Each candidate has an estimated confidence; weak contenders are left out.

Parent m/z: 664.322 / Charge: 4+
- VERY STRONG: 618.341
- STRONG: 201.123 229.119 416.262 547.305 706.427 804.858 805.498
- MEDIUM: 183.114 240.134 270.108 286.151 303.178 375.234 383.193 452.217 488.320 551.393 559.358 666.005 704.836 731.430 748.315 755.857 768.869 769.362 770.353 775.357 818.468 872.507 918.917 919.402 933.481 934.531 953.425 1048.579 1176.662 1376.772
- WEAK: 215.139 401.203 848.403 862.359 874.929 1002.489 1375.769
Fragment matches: 183.114 is internal SL-H2O, 201.123 is internal SL, 229.119 is internal LD, 286.151 is y2-NH3, 303.178 is y2, 416.262 is y3, 452.217 is b8++, 547.305 is y4, 618.341 is y5, 731.430 is y6, 770.353 is y13++, 775.357 is b7, 804.858 is b14++, 818.468 is y7, 918.917 is b16++, 933.481 is y8, 953.425 is b17-H2O++, 1002.489 is b9
Sequence: LGLC(cam)HGHQVIPWGDLDSLAMLQR + a calcium ion in place of two protons (+37.947 Da) (site open)
Chance of being right: 0.90
Other possibilities: none in contention
Source protein: Vacuolar protein sorting-associated protein 29 (VPS29, Q9STT2) | Protein positions: 83-105 | Protein's organism: Arabidopsis thaliana

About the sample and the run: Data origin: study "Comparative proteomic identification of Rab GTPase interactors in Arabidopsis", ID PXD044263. Taxon: Arabidopsis thaliana. Conditions of this sample: strain: Col-0; material: roots; treatment: naphthyl acetic acid; dose: 5 µM; time: 3 days after treatment (17 days growth); medium: 0.3x Murashige and Skoog, 1% sucrose, liquid; extract: anti-GFP co-immunoprecipitation of crosslinked microsomes. Protein cleavage by trypsin. Spectra from Q Exactive.